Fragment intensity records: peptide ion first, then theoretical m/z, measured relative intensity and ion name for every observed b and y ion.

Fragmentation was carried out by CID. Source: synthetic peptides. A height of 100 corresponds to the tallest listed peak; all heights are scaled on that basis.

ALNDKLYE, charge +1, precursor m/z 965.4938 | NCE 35
299.171[1] = b3
414.198[13] = b4
542.293[23] = b5
552.303[10] = y4
655.377[92] = b6
667.330[7] = y5
781.373[9] = y6
818.441[100] = b7

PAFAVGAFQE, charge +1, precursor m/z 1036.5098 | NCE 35
316.166[6] = b3
387.203[16] = b4
423.187[4] = y3
486.271[41] = b5
494.225[3] = y4
543.293[17] = b6
551.246[8] = y5
614.330[68] = b7
650.314[36] = y6
721.352[24] = y7
761.398[97] = b8
868.420[20] = y8
889.457[100] = b9
939.457[2] = y9

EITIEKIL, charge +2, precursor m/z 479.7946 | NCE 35
243.134[29] = b2
245.186[15] = y2
308.207[2] = y5^2
344.182[12] = b3
357.705[5] = b6^2
358.731[38] = y6^2
373.281[73] = y3
414.247[63] = b7^2
415.273[32] = y7^2
457.266[26] = b4
502.324[100] = y4
586.308[6] = b5
615.408[29] = y5
714.403[18] = b6
716.455[76] = y6
827.487[76] = b7

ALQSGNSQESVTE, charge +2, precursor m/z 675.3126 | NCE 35
249.108[53] = y2
313.187[7] = b3
348.177[3] = y3
400.219[5] = b4
435.209[14] = y4
457.241[7] = b5
564.251[16] = y5
571.283[21] = b6
658.315[21] = b7
692.310[9] = y6
779.342[26] = y7
786.374[12] = b8
893.385[4] = y8
915.417[25] = b9
950.406[6] = y9
1002.449[9] = b10
1037.438[20] = y10
1101.517[100] = b11
1202.565[16] = b12

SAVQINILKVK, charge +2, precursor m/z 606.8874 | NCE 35
246.181[13] = y2
258.145[12] = b3
300.726[4] = y5^2
357.747[1] = y6^2
374.276[21] = y3
386.203[11] = b4
478.319[16] = y8^2
487.360[23] = y4
499.287[9] = b5
527.853[100] = y9^2
563.371[14] = y10^2
600.444[8] = y5
613.330[2] = b6
714.487[76] = y6
726.414[15] = b7
827.571[79] = y7
839.499[15] = b8
955.630[51] = y8
967.594[5] = b9
1054.698[9] = y9
1066.662[27] = b10